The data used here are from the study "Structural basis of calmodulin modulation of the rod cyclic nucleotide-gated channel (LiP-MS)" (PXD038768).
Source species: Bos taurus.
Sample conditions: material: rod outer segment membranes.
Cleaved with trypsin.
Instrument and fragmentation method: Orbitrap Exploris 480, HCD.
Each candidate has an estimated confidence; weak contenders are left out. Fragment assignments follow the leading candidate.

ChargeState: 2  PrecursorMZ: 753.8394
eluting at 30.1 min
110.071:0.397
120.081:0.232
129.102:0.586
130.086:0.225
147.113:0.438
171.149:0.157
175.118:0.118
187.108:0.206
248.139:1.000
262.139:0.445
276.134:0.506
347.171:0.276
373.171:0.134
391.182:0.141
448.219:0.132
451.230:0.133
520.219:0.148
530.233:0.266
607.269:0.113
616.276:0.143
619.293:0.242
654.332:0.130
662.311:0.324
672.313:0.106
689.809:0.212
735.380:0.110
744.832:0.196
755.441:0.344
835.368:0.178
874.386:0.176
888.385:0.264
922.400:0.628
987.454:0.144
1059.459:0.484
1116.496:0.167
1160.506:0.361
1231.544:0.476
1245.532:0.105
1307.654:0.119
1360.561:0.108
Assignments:
147.113 → y1 +K
262.139 → y2 +D
391.182 → y3 +E
520.219 → y4 +E
619.293 → y5 +V
835.368 → y7 +TD
922.400 → y8 +S
1059.459 → y9 +H
530.233 → y9++
1160.506 → y10 +T
1231.544 → y11 +A
616.276 → y11++
689.809 → y12++ +F
276.134 → b2 +(cam)-AF
347.171 → b3 +A
448.219 → b4 +T
672.313 → b6 +HS
888.385 → b8 +TD
987.454 → b9 +V
1116.496 → b10 +E
1245.532 → b11 +E
1360.561 → b12 +D
129.102 → y1-H2O
130.086 → y1-NH3
373.171 → y3-H2O
607.269 → y11-H2O++
248.139 → a2
744.832 → precursor-H2O++
110.071 → imm(H)
120.081 → imm(F)
Matches:
#1 (cam)-AFATHSTDVEEDK (confidence 85%)
#2 something unlisted (confidence 15%)
Modified residues: carbamidomethylation on the N-terminus; Monoisotopic mass: 1505.6634 Da; Precursor error: +0.6 ppm; Intensity explained: 83%; Backbone bonds with an ion: 11 of 12; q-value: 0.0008; Precursor neutral mass: 1505.664 Da